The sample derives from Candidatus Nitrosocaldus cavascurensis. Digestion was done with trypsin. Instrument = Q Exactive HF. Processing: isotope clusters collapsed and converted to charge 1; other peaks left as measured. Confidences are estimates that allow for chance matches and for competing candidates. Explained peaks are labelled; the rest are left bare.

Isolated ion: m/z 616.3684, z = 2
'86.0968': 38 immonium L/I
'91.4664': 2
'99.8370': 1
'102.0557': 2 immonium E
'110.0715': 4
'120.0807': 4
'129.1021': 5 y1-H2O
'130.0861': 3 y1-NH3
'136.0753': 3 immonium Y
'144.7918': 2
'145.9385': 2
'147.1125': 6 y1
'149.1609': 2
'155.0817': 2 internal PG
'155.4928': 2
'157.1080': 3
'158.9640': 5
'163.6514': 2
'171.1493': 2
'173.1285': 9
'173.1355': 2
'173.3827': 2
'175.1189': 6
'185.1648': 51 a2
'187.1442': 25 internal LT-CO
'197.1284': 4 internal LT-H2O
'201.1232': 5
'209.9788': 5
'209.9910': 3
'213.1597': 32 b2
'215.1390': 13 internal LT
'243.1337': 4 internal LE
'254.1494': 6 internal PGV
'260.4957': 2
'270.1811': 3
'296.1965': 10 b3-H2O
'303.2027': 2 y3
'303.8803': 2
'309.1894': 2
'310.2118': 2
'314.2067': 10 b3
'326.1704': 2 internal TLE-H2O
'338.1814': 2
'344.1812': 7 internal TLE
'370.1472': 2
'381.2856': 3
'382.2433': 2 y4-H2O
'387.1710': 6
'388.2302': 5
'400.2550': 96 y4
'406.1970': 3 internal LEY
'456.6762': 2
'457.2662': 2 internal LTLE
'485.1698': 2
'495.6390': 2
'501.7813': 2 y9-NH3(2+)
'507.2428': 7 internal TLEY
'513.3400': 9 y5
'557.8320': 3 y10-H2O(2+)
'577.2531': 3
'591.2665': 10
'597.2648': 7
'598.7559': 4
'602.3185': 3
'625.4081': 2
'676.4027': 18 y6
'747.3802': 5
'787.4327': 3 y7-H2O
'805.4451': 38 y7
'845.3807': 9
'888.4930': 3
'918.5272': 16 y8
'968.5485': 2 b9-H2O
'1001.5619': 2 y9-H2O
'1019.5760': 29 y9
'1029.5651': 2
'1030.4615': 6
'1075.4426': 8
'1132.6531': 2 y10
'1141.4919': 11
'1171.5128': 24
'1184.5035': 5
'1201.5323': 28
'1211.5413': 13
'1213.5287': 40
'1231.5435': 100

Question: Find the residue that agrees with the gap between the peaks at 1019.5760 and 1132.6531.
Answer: The observed gap, 113.0771, agrees with the residue mass of leucine or isoleucine (L/I), 113.0841.

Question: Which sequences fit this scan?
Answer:
1. VLTLEYIPGVK | near certain, 99%

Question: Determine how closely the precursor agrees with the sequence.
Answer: The mass error is -0.1 ppm, as the calculated m/z is 616.3685.

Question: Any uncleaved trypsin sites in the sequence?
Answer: None were missed.

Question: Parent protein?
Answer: ABC-1 domain-containing protein (NCAV_0011, A0A2K5ANJ2), residues 241 to 251.

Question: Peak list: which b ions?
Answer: b2 and b3.